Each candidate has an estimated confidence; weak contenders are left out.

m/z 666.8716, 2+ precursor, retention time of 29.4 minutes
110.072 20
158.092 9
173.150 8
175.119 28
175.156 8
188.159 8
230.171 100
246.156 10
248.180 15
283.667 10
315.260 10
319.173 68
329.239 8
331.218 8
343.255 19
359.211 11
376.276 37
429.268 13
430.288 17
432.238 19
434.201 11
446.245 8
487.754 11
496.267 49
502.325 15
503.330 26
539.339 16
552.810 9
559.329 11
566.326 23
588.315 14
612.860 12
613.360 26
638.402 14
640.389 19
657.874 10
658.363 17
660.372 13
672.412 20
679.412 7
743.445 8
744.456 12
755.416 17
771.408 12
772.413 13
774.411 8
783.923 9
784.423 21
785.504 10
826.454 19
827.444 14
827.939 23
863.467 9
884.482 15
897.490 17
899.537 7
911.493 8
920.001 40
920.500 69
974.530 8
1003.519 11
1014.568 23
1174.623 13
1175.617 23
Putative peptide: (tmt)-ESILINN(deam)GSR
P(correct): 0.99
Modified residues: a TMT 6/10/11-plex tag on the N-terminus and deamidation on N7 | Chemical formula: C53[13C]4H98N15[15N]O20 | Monoisotopic mass: 1331.7248 Da | Precursor mass error: +2.9 ppm | Observed mass: 1331.729 Da | Residues the ladder does not order: G8-S9
Assigned peaks:
ion	m/z
y1+	175.119
y3+	319.173
y4+	434.201
y7+	774.411
y9+	974.530
b1+	359.211
b2+	446.245
b3+	559.329
b4+	672.412
b5+	785.504
b6+	899.537
b7+	1014.568
y1-NH3+	158.092
a1+	331.218
precursor-NH3++	658.363
cleaved tag	230.171

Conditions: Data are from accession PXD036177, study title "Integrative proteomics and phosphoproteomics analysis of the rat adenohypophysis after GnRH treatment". The sample comes from Rattus norvegicus. The sample: material: adenohypophysis; multiplexed conditions: negative control and GnRH (gonadorelin) treated. Proteins were subjected to digestion with trypsin. For these measurements the instrument was Q Exactive HF and fragmentation was done by HCD.